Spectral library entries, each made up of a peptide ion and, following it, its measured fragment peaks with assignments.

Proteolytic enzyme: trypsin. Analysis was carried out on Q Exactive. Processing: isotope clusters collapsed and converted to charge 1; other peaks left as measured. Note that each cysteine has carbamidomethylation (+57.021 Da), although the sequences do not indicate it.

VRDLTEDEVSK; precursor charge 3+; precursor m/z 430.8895
102.055   562 E immonium
120.081   157 b2-NH3(2+)
129.102   384 y1-H2O
130.049   129
130.086   268 y1-NH3
136.075   141
147.113   360 y1
181.061   90
186.106   94 b3(2+)
201.123   161
208.953   115
216.134   208 y2-H2O
217.081   102 internal ED-CO
227.066   150 internal ED-H2O
228.650   296
234.144   885 y2
239.150   194 b2-NH3
245.076   310 internal ED
256.176   125 b2
279.174   101
293.170   121 b5(2+)
299.218   97
333.212   302 y3
356.107   89
357.222   126
371.203   1000 b3
444.244   134 y4-H2O
456.291   186 a4
462.254   139 y4
484.287   596 b4
539.328   344
541.312   81
557.342   98 a5
567.323   526 b5-H2O
577.280   445 y5
585.333   226 b5
668.371   118
688.309   166 y6-H2O
706.321   297 y6
829.395   82 b7
Posterior probability: 99%

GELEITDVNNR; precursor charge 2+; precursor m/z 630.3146
102.055   64 E immonium
110.071   144
120.081   173
129.102   275
130.050   49
130.086   94
136.075   174
141.065   127
147.112   184
159.077   191 a2
159.092   230
173.129   74
175.118   216 y1
185.128   203
187.071   677 b2
187.143   95 internal IT-CO
197.128   108 internal IT-H2O
215.138   313 internal IT
243.133   503 internal EL
255.134   48
272.132   52 y2-NH3
272.171   490
298.211   173
300.156   279 b3
316.113   50
316.165   110
333.191   551
401.204   62 a4
403.201   126 y3
429.196   162 b4
446.275   108
502.271   518 y4
617.297   280 y5
718.344   1000 y6
754.378   50
831.429   701 y7
943.445   82 y8-NH3
960.469   374 y8
1073.548   89 y9
1186.517   55
Posterior probability: 99%

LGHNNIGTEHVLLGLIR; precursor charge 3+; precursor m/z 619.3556
110.071   1000 H immonium
129.102   111
136.075   101
147.112   46
159.091   131
175.118   178 y1
195.087   70 internal GH
198.086   45
200.139   53
209.139   62
229.093   84 internal NN
244.107   43
271.176   57 y2-NH3
308.171   86 b3
372.165   172
443.241   118
458.306   225 y4
460.804   64 y8(2+)
471.230   53
536.253   45 b5
571.390   285 y5
684.472   697 y6
783.544   324 y7
903.403   130
919.428   41 b9-NH3
920.599   79 y8
936.455   83 b9
937.446   48
960.422   66
1002.470   69
1045.515   110 a10
1056.489   63 b10-NH3
1073.507   284 b10
1172.569   46 b11
1207.699   85
1207.708   60 y11
1321.789   44
1548.876   45 y14
1685.927   64 y15
1742.952   58 y16
Posterior probability: 99%